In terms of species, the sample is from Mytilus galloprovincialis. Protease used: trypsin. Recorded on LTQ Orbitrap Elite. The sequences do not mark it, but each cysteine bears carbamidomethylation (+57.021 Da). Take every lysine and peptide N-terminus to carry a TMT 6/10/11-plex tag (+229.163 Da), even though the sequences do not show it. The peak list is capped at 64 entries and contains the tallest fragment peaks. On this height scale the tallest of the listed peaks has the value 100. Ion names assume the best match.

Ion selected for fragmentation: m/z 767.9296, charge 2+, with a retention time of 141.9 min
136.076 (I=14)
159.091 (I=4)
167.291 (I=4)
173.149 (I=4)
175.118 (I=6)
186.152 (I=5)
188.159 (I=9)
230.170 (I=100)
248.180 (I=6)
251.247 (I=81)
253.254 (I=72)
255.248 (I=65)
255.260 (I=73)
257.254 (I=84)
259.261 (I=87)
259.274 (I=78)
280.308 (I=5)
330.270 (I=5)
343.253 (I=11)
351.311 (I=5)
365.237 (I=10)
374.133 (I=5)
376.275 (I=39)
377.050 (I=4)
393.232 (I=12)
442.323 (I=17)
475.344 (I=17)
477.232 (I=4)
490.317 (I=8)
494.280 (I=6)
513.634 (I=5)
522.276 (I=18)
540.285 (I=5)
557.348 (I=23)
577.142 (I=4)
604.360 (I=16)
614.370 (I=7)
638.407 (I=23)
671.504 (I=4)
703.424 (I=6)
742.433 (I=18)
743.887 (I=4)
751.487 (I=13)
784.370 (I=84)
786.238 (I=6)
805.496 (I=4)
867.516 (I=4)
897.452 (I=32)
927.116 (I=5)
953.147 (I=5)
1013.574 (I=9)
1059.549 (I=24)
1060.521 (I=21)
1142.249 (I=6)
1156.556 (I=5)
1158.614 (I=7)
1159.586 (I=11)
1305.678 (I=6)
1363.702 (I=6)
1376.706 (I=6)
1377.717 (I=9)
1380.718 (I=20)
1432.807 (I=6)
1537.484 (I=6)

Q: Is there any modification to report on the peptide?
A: None.

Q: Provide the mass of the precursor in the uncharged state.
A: (m/z − 1.00728) × 2 = 1533.845 Da.

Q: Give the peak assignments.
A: {"136.08": "imm Y", "230.17": "intact tag", "365.24": "a1", "376.28": "y1", "393.23": "b1", "475.34": "y2", "494.28": "a2", "522.28": "b2", "638.41": "y3", "751.49": "y4", "784.37": "b4", "897.45": "b5", "1060.52": "b6", "1159.59": "b7"}

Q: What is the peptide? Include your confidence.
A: YEFDIYVK 99%